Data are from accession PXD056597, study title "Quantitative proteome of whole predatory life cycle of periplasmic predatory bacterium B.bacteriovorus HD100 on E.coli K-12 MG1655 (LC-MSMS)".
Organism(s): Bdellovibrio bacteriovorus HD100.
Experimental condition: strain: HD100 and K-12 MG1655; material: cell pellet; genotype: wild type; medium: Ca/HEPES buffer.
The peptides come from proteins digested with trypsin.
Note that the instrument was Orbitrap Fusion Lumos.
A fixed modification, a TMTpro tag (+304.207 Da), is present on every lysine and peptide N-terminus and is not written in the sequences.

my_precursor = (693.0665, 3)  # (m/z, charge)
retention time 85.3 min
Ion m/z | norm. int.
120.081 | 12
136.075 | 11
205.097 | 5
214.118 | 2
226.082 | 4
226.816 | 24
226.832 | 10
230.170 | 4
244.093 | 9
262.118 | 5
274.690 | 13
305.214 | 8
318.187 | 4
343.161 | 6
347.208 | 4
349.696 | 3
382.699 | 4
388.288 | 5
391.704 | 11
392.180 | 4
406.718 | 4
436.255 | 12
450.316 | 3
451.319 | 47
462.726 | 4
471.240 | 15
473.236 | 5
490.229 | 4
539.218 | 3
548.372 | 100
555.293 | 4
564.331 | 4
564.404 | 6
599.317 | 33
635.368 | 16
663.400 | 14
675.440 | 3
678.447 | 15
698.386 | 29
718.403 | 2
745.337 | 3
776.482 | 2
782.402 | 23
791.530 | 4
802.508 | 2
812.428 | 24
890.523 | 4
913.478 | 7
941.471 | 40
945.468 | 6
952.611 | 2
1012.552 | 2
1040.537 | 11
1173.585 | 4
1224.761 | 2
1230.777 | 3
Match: GTTAM[Oxidation]YLDLINIK (confidence 99%)
Calculated monoisotopic mass: 2076.1786 Da | Cleavages seen: 9 of 12 | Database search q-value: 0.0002 | Taxon: Bdellovibrio bacteriovorus | Order taken from the database: G1-T3, L7-D8
Fragment matches: y1 (451.32) | b5 (782.40) | b4 (635.37) | y3 (678.45) | b7-H2O (1040.54) | Y immonium (136.08) | whole tag (305.21) | y2 (564.40) | b6 (945.47) | b8 (1173.59) | b3 (564.33) | internal-YLD (392.18) | y4 (791.53) | internal-M[Oxidation]YLD (539.22) | b5-CH4SO (718.40)
Probable second peptide in the scan: MYVNEVFGGLDPK/3 at m/z 693.05, with y2 (548.37) | b2 (599.32) | y3 (663.40) | b3 (698.39) | y4 (776.48) | b4 (812.43) | y6 (890.52) | b5 (941.47)